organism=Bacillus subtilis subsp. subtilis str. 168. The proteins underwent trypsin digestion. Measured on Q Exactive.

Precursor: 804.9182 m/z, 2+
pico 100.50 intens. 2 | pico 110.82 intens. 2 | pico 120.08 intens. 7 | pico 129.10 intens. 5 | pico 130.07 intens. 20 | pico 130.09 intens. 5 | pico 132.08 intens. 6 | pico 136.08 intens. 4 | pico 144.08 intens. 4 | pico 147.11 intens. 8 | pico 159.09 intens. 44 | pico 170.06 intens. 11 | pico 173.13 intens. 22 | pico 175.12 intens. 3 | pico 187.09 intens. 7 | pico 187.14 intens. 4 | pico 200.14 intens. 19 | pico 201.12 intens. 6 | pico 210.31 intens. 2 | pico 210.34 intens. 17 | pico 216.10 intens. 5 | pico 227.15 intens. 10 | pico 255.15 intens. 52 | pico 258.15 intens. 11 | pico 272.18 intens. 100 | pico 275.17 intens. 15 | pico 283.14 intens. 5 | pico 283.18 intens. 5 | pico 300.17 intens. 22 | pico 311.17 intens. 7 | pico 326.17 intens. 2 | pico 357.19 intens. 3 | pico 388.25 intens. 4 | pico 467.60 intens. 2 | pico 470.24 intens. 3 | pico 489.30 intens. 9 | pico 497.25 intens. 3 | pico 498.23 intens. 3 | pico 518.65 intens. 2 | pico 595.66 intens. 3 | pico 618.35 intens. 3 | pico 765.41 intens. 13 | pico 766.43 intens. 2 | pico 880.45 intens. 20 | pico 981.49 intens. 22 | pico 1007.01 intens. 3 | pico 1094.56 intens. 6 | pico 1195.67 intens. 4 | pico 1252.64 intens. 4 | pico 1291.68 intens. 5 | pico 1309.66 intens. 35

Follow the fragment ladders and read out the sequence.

The neutral mass calculated from the precursor m/z 804.9182 and charge 2+ is 1607.822 Da.

y-ion series, C-terminus onward, starting at 19.018 (water plus a proton):
y1 147.11: +128.09 = K
y2 275.17: +128.06 = Q
y3 388.25: +113.08 = L/I
y4 489.30: +101.05 = T
y5 618.35: +129.05 = E
y6 765.41: +147.06 = F
y7 880.45: +115.04 = possibly D
y8 981.49: +101.04 = T
y9 1094.56: +113.07 = L/I
y11 1252.64: +158.08 = a mass that would fit A + S, or G + T
y12 1309.66: +57.02 = G
From: last y ion; to: whole peptide (MH+); difference: 299.17 = a mass that would fit L/I + W

b series from the N-terminal end, starting value H+ (1.007):
b2 300.17: +299.16 = a mass that would fit L/I + W
b3 357.19: +57.02 = G

Partial sequence: [299.16 Da]G[158.08 Da]LT[115.04 Da]FETLQK. Leu and Ile weigh the same, so both are written L.

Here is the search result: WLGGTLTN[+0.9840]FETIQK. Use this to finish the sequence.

Gap 299.16 -> WL (299.163)
Gap 158.08 -> GT (158.069)
Gap 115.04 -> N[+0.9840] (115.027)
Peptide mass: 1607.820 Da (calculated).

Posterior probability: 99%
Assignments: 120.08 = imm F; 129.10 = y1-H2O; 130.09 = y1-NH3; 147.11 = y1; 159.09 = imm W; 216.10 = int(GGT); 258.15 = y2-NH3; 272.18 = a2; 275.17 = y2; 300.17 = b2; 357.19 = b3; 388.25 = y3; 489.30 = y4; 497.25 = b5-H2O; 618.35 = y5; 765.41 = y6; 880.45 = y7; 981.49 = y8; 1094.56 = y9; 1252.64 = y11; 1309.66 = y12